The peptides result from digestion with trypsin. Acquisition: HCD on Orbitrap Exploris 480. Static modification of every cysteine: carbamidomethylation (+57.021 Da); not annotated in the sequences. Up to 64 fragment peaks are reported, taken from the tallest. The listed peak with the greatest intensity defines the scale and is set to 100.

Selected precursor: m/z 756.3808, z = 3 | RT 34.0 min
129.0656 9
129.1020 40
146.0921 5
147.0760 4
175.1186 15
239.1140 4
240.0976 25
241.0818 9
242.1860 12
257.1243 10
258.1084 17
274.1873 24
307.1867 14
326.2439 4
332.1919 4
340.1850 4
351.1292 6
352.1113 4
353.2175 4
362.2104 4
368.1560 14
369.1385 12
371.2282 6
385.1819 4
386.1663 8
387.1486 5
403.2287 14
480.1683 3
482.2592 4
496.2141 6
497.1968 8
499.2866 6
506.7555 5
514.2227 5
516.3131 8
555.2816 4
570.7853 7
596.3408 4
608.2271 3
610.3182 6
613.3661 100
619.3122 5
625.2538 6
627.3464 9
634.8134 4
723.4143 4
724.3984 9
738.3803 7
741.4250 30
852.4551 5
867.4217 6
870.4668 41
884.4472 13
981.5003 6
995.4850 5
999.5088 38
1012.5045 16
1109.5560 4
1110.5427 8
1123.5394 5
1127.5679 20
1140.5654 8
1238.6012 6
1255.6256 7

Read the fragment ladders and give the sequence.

The neutral mass is 2266.121 Da for the 3+ precursor at m/z 756.3808.

y series, reading in from the C-terminus, initial value water plus a proton (19.018):
y1 175.1186: +156.1008 = R
y2 274.1873: +99.0687 = V
y3 403.2287: +129.0414 = E
y4 516.3131: +113.0844 = L/I
y5 613.3661: +97.0530 = P
y6 741.4250: +128.0589 = Q
y7 870.4668: +129.0418 = E
y8 999.5088: +129.0420 = E
y9 1127.5679: +128.0591 = Q
y10 1255.6256: +128.0577 = Q
Last y ion to MH+: 1011.50 = residues left unassigned

Reading from the N-terminal end, the b series starts at a proton (1.007):
b2 242.1860: +241.1787 = a gap consistent with K + L/I
b3 371.2282: +129.0422 = E
b4 499.2866: +128.0584 = Q
b5 627.3464: +128.0598 = Q
b7 884.4472: +257.1008 = a gap consistent with A + W, or C(+57.02) + P, or E + Q
b8 1012.5045: +128.0573 = Q
b9 1140.5654: +128.0609 = Q

What the steps support is [gap 241.1787]EQQ[gap 257.1008]QQQEEQPLEVR; they leave the rest open. Read L as L or I.

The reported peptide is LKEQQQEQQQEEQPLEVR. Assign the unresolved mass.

241.1787 Da is LK, whose residues add up to 241.179.
257.1008 Da is QE, whose residues add up to 257.101.
The peptide's calculated mass is 2266.119 Da.

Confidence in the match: very likely, 95%
Marked peaks: 175.12 y1; 274.19 y2; 403.23 y3; 516.31 y4; 613.37 y5; 307.19 y5++; 741.43 y6; 870.47 y7; 999.51 y8; 1127.57 y9; 1255.63 y10; 242.19 b2; 371.23 b3; 499.29 b4; 627.35 b5; 884.45 b7; 1012.50 b8; 506.76 b8++; 1140.57 b9; 570.79 b9++; 634.81 b10++; 596.34 y5-NH3; 723.41 y6-H2O; 724.40 y6-NH3; 362.21 y6-H2O++; 852.46 y7-H2O; 981.50 y8-H2O; 1109.56 y9-H2O; 1110.54 y9-NH3; 555.28 y9-H2O++; 1238.60 y10-NH3; 619.31 y10-H2O++; 353.22 b3-H2O; 482.26 b4-NH3; 610.32 b5-NH3; 738.38 b6-NH3; 867.42 b7-NH3; 995.49 b8-NH3; 1123.54 b9-NH3; 240.10 internal-EQ-H2O; 257.12 internal-QQ; 258.11 internal-EQ; 340.19 internal-PLE; 368.16 internal-EQQ-H2O; 369.14 internal-QEE-H2O; 385.18 internal-QQQ; 386.17 internal-EQQ; 387.15 internal-QEE; 514.22 internal-EQQQ